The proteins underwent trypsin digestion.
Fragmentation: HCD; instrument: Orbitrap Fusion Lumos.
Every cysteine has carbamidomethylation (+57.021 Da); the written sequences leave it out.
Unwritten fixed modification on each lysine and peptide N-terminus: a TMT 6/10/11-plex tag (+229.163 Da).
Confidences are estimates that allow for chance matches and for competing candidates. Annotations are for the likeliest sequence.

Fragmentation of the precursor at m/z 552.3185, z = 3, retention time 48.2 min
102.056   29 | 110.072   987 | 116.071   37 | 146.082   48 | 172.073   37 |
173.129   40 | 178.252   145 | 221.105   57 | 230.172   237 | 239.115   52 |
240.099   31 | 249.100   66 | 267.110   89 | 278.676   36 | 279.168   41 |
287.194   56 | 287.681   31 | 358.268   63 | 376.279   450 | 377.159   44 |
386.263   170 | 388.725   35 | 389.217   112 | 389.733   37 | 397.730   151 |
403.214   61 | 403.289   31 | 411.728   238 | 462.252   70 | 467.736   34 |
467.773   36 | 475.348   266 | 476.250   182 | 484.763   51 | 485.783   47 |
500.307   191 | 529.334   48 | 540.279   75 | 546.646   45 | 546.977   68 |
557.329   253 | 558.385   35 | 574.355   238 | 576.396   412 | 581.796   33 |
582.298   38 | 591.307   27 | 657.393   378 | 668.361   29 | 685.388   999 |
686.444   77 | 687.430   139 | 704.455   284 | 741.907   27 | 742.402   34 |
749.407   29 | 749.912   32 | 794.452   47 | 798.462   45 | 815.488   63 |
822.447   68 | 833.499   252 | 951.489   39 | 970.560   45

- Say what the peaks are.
  - y1, 376.279
- y2, 475.348
- y3, 576.396
- y4, 704.455
- y5, 833.499
- y6, 970.560
- y6++, 485.783
- b1, 287.194
- b2, 386.263
- b3, 500.307
- b4, 557.329
- b5, 685.388
- b6, 822.447
- b6++, 411.728
- b7, 951.489
- b7++, 476.250
- b8++, 540.279
- y3-H2O, 558.385
- y4-H2O, 686.444
- y4-NH3, 687.430
- y5-H2O, 815.488
- b5-NH3, 668.361
- b6-NH3++, 403.214
- b7-NH3++, 467.736
- b9-H2O++, 581.796
- a2, 358.268
- a4, 529.334
- a5, 657.393
- a6, 794.452
- precursor-NH3+++, 546.646
- int NG, 172.073
- int HE-CO, 239.115
- int HE-H2O, 249.100
- int HE, 267.110
- immonium E, 102.056
- immonium H, 110.072
- whole tag, 230.172
- precursor-NH3+++ 13C, 546.977
- b9-H2O++ 13C, 582.298

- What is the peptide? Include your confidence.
  GVNGQHEQTVK [confident, 99%]